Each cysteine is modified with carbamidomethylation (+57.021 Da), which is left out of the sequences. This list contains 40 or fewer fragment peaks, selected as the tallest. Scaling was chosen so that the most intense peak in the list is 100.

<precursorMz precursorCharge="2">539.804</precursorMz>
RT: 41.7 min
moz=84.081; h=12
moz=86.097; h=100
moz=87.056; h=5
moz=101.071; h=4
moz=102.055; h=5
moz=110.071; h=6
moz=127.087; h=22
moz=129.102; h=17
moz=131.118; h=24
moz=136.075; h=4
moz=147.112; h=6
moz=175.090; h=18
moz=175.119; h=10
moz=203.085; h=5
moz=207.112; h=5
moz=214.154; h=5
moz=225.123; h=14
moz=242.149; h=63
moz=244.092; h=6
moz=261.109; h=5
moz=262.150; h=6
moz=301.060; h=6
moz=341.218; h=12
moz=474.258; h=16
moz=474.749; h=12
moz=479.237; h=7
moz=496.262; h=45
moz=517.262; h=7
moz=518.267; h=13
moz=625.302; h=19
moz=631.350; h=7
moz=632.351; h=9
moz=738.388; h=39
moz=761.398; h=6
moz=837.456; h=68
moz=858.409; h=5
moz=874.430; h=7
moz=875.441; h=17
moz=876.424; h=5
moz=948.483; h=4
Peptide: IQVLEPHSR
Conf.: 0.99
PTMs: none | Monoisotopic mass: 1077.5931 Da | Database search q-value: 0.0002 | Measured neutral mass: 1077.593 Da
Annotation: {"175.119": "y1", "262.150": "y2", "496.262": "y4", "625.302": "y5", "738.388": "y6", "837.456": "y7", "242.149": "b2", "341.218": "b3", "479.237": "y4-NH3", "948.483": "y8-NH3", "474.258": "y8-H2O²⁺", "474.749": "y8-NH3²⁺", "225.123": "b2-NH3", "214.154": "a2", "86.097": "imm(L/I)", "101.071": "imm(Q)", "102.055": "imm(E)", "110.071": "imm(H)"}

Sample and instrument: The origin of the sample is Arabidopsis thaliana. Flower tissue immunoprecipitation, methanol/ammonium acetate precipitation, reduction, alkylation, trypsin digestion; Easy-nanoLC-1000 coupled to Q-Exactive Plus, data-dependent acquisition, 160 min gradient. Experimental condition: material: flowers, immunoprecipitated. Enzymatic digestion was performed using trypsin.